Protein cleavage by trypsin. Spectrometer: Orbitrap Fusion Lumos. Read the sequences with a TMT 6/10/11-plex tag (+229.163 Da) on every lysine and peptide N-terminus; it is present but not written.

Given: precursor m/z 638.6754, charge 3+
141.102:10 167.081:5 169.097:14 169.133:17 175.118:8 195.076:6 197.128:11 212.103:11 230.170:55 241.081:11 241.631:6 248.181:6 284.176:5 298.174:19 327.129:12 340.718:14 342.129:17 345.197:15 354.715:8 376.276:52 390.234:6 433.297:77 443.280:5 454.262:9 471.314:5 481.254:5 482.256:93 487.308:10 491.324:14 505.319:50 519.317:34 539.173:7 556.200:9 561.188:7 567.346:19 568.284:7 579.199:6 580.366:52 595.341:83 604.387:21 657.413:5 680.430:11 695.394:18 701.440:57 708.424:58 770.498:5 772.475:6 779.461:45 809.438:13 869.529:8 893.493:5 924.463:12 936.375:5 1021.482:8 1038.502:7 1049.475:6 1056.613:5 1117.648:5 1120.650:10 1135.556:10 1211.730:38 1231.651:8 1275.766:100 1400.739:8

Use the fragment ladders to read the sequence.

The precursor at m/z 638.6754 with charge 3+ has a neutral mass of 1913.004 Da.

y series, C-terminal residue first, counted from water plus a proton (19.018):
y1 376.276: +357.258 = K(+229.16)
y2 433.297: +57.021 = G
y3 580.366: +147.069 = F
y4 695.394: +115.028 = D
y5 809.438: +114.044 = N
y6 924.463: +115.025 = D
y7 1038.502: +114.039 = N
y8 1135.556: +97.054 = P
From the last y ion to the whole peptide (MH+): 778.46 = an unassigned stretch

The b series goes from the N-terminus, and its starting value is a proton (1.007):
b1 345.197: +344.190 = D with the terminal +229.16
b2 482.256: +137.059 = H
b3 595.341: +113.085 = L/I
b4 708.424: +113.083 = L/I
b5 779.461: +71.037 = A

matched_peptide = DHLIAPNDNDFGK; calculated_mass = 1913.005 Da. These steps cannot tell L from I.

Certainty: almost certain, 99%
Assignments: 482.256 = b2, 595.341 = b3, 433.297 = y2, 708.424 = b4, 230.170 = cleaved tag, 376.276 = y1, 580.366 = y3, 779.461 = b5, 298.174 = b3^2+, 567.346 = a3, 695.394 = y4, 345.197 = b1, 169.097 = int(AP), 809.438 = y5, 924.463 = y6, 327.129 = int(PND), 212.103 = int(PN), 680.430 = a4, 1135.556 = y8, 141.102 = int(AP-28), 556.200 = int(PNDND), 454.262 = a2, 1021.482 = y7-17, 354.715 = b4^2+, 568.284 = y8^2+, 1038.502 = y7, 390.234 = b5^2+, 241.631 = b2^2+